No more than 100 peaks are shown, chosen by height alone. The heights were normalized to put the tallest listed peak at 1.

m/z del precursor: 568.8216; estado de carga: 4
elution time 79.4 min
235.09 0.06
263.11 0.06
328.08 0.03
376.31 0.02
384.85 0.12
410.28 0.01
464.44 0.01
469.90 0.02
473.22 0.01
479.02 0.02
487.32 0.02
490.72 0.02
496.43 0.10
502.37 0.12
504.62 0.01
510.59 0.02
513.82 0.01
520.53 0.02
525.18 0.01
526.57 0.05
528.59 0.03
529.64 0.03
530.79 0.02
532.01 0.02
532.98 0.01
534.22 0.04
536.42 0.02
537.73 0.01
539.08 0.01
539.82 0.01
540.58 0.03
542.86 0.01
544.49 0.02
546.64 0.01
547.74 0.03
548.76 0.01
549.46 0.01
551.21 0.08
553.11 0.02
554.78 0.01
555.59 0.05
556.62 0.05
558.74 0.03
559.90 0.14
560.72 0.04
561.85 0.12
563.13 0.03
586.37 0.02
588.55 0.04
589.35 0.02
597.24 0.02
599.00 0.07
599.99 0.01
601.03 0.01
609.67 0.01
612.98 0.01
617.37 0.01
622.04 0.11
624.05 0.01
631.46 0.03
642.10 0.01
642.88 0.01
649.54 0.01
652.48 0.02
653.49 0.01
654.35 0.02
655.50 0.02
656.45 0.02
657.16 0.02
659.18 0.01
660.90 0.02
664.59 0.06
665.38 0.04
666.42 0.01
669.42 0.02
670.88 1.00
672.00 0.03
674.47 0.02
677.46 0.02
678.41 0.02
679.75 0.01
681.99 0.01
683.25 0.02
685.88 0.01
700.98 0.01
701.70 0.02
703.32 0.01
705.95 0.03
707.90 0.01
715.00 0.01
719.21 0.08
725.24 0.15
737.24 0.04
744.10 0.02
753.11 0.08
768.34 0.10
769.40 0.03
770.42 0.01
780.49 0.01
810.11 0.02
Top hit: VYSEVHFTLAK[+229.1629]PPSVVNR [high, 99%]
Modified residues: a TMT 6/10/11-plex tag on K11; Elemental formula: C102[13C]4H167N26[15N]O28; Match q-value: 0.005; From protein: Synaptopodin (SYNPO, Q8N3V7); Measured neutral mass: 2271.257 Da; Order not fixed by the main ion series: S3-F7, T8-K11, P12-R18
Interpreted peaks: 670.88 [y16^3], 725.24 [y17^3], 384.85 [y7^2], 502.37 [b11^3], 768.34 [y7], 753.11 [b11^2], 719.21 [y17-18^3], 263.11 [b2], 769.40 [y7 iso1], 705.95 [y11^2]

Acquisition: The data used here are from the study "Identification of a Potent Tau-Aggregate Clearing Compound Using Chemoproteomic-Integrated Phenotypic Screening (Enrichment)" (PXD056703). Organism of origin: Homo sapiens. Sample conditions: strain: SH-SY5Y; material: cell lysate; extract: streptavidin enrichment of probe-labelled proteins. The digestion used trypsin. Spectra were acquired by CID fragmentation; the instrument was Orbitrap Fusion Lumos. Expect fragment mass errors of up to 0.5 m/z.